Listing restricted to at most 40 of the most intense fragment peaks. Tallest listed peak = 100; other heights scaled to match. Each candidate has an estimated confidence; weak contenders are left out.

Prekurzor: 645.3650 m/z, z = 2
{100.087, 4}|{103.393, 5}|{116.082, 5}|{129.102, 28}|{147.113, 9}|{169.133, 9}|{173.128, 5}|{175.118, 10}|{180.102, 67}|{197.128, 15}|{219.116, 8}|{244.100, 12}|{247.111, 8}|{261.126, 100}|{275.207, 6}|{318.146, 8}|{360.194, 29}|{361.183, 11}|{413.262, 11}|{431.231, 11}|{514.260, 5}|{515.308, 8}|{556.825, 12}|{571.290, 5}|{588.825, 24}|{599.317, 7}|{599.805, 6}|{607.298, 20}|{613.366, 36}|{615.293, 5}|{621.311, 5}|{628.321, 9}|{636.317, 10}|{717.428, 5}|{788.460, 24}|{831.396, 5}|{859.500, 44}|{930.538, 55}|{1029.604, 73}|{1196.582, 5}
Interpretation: IM[Oxidation]VAAAQSNLKK
Est. probability: 99%
Other contenders: none
Formula: C55H100N16O17S
Precursor mass error: -1.4 ppm
Cleavages seen: 8 of 11
Observed mass: 1288.715 Da
Residues the ladder does not order: Q7-L10
Peak assignments: {"y1": 147.113, "y2": 275.207, "y6": 717.428, "y7": 788.460, "y8": 859.500, "y9": 930.538, "y10": 1029.604, "y10^2": 515.308, "y11^2": 588.825, "b2": 261.126, "b3": 360.194, "b4": 431.231, "y1-H2O": 129.102, "y11-CH4SO^2": 556.825, "b2-CH4SO": 197.128, "parent-CH4SO^2": 613.366, "int(M[Oxidation]V-CO)": 219.116, "int(M[Oxidation]V)": 247.111, "int(M[Oxidation]VA)": 318.146}

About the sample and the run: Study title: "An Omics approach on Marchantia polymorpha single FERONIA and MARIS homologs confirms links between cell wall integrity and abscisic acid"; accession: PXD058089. Sample from Marchantia polymorpha. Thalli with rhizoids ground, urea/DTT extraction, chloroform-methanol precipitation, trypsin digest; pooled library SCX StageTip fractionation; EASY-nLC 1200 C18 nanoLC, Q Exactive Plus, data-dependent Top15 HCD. The sample: run type: fraction series; material: thallus with rhizoids; pooled conditions: Tak-1, Tak-2, Mpfer-1, Mpmri-1; extract: strong cation exchange fractionation; fraction: SCX fraction 8. Digestion: trypsin. Instrument used: Q Exactive Plus. Fragmentation used: HCD.